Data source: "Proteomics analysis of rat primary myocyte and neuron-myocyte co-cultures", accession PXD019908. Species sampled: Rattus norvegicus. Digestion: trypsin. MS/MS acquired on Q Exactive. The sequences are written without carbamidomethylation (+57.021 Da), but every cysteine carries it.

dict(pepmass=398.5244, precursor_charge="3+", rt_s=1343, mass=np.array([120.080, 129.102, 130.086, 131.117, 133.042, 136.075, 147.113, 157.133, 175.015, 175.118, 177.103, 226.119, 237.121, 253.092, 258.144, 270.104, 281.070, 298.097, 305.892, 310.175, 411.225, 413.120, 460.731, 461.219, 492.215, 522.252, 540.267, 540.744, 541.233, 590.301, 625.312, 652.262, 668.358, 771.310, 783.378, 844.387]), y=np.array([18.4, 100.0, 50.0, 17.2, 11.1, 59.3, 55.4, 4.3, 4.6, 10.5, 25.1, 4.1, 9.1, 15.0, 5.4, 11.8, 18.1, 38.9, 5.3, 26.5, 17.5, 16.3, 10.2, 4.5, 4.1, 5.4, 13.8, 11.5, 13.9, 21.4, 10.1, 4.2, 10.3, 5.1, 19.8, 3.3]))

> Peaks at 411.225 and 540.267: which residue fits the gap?
It works out to 129.042, which fits glutamate (E) (residue mass 129.043).

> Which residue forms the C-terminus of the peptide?
Lysine [K].

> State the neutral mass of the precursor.
1192.551 Da, the result of (m/z minus 1.00728) times 3.

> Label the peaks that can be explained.
147.113 -> y1 +K, 310.175 -> y2 +Y, 411.225 -> y3 +T, 540.267 -> y4 +E, 668.358 -> y5 +K, 783.378 -> y6 +D, 460.731 -> y7²⁺ +H, 540.744 -> y8²⁺ +C, 129.102 -> y1-H2O, 130.086 -> y1-NH3, 522.252 -> y4-H2O, 253.092 -> int. HD, 258.144 -> int. KE, 270.104 -> int. CH-CO, 298.097 -> int. CH, 413.120 -> int. CHD, 133.042 -> imm(C(cam)), 136.075 -> imm(Y)

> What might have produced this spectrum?
LCHDKETYK, probability 0.99

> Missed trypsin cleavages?
1 in total, after K5.

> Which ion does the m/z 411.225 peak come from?
The ion observed at m/z 411.225 is y3. It represents the last 3 residues (TYK), charge 1+.

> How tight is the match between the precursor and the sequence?
A theoretical m/z of 398.5255 puts the error at -2.8 ppm.

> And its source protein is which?
Integral membrane protein 2B (Itm2b, Q5XIE8), residues 222 to 230.